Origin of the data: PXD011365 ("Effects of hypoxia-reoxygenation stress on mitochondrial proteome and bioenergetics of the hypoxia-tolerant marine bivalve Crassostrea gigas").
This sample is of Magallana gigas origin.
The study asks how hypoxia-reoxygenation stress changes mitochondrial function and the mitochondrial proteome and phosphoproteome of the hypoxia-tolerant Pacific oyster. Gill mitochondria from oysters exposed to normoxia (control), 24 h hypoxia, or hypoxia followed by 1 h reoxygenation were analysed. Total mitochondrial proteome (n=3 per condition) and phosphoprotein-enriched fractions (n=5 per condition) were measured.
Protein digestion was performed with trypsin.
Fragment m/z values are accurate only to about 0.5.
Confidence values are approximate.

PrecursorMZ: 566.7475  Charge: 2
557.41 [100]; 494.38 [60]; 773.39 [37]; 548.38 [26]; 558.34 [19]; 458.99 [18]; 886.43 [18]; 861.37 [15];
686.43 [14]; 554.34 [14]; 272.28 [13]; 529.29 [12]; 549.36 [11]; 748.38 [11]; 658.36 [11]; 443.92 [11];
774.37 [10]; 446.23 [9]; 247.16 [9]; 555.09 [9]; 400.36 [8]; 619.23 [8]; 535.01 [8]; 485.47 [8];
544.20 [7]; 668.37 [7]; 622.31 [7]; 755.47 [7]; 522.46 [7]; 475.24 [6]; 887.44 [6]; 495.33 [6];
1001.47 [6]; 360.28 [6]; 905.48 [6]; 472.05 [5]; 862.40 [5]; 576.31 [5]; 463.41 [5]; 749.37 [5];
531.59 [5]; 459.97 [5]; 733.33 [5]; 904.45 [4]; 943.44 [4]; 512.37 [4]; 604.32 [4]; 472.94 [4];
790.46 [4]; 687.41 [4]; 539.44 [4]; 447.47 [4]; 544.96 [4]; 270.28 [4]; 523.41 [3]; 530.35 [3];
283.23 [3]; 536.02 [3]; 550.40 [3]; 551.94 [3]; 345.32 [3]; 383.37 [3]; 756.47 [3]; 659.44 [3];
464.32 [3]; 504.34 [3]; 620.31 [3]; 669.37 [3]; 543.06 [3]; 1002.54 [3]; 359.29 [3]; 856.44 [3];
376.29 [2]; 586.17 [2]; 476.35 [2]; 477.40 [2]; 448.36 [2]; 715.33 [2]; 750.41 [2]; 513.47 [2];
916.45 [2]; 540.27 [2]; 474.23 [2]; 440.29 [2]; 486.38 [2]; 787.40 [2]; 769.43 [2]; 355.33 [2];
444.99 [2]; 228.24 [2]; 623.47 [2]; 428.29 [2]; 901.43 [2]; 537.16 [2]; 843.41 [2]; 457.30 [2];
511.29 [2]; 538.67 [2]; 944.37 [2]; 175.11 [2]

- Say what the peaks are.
  175.11	y1
247.16	b2
272.28	y2
360.28	b3
400.36	y3
443.92	y7^2
457.30	b4-H2O
475.24	b4
476.35	b4 iso1
511.29	y4-H2O
529.29	y4
530.35	y4 iso1
557.41	p-H2O^2
604.32	b5
658.36	y5
659.44	y5 iso1
715.33	b6-H2O
733.33	b6
755.47	y6-H2O
756.47	y6-H2O iso1
773.39	y6
774.37	y6 iso1
843.41	b7-H2O
861.37	b7
862.40	b7 iso1
886.43	y7
887.44	y7 iso1
1001.47	y8
1002.54	y8 iso1

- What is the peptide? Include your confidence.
  MDIDEEQPR - 90%

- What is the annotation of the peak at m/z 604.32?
  Ion: b5. m/z: 604.32. Corresponds to the first 5 residues (MDIDE), charge 1+.